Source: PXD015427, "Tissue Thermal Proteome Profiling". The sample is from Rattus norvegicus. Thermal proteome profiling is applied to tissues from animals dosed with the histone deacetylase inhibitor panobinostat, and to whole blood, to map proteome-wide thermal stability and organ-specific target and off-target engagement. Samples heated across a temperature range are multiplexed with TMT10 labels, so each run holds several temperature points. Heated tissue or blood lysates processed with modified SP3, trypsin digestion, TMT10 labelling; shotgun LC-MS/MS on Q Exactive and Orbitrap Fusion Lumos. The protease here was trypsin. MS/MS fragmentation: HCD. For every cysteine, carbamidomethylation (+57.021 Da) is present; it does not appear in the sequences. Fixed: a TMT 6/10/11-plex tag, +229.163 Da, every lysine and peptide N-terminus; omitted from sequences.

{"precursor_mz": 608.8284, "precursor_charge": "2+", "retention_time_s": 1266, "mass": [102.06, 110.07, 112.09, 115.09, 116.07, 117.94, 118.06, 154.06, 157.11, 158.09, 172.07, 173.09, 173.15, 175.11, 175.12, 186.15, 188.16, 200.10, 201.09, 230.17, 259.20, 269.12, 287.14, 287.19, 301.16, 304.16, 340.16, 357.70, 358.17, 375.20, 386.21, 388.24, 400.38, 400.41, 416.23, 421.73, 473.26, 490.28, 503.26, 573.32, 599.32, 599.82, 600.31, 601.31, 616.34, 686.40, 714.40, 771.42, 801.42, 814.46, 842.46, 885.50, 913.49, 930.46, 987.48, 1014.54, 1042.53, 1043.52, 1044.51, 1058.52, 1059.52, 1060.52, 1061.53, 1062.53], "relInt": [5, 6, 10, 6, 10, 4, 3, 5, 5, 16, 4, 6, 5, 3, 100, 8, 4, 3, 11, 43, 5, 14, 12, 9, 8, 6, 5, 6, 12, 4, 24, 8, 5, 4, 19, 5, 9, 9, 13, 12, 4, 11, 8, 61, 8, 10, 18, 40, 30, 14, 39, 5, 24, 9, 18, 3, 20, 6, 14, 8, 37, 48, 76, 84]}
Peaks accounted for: 175.12 -> y1, 304.16 -> y2, 375.20 -> y3, 503.26 -> y5, 616.34 -> y6, 801.42 -> y8, 930.46 -> y9, 287.19 -> b1, 416.23 -> b2, 473.26 -> b3, 601.31 -> b4, 714.40 -> b5, 771.42 -> b6, 842.46 -> b7, 913.49 -> b8, 1042.53 -> b9, 157.11 -> y1-H2O, 158.09 -> y1-NH3, 287.14 -> y2-NH3, 358.17 -> y3-NH3, 599.32 -> y6-NH3, 259.20 -> a1, 388.24 -> a2, 573.32 -> a4, 686.40 -> a5, 814.46 -> a7, 885.50 -> a8, 1014.54 -> a9, 599.82 -> precursor-H2O(2+), 600.31 -> precursor-NH3(2+), 173.09 -> AE-CO internal, 200.10 -> GAA internal, 201.09 -> AE internal, 102.06 -> immonium E, 112.09 -> immonium R-NH3, 230.17 -> intact tag
Proposed peptide: GEGQLGAAER
ID confidence: 0.99
Close rivals: nothing close
Mods: only the fixed ones
Monoisotopic mass: 1215.6411 Da
Mass error: +1.0 ppm
Intensity explained: 59%
Bonds covered: 9 of 9
Protein: Elongation factor 2 (Eef2, P05197)
Position in protein: 240-249
Measured neutral mass: 1215.642 Da
Order not shown by the fragments: none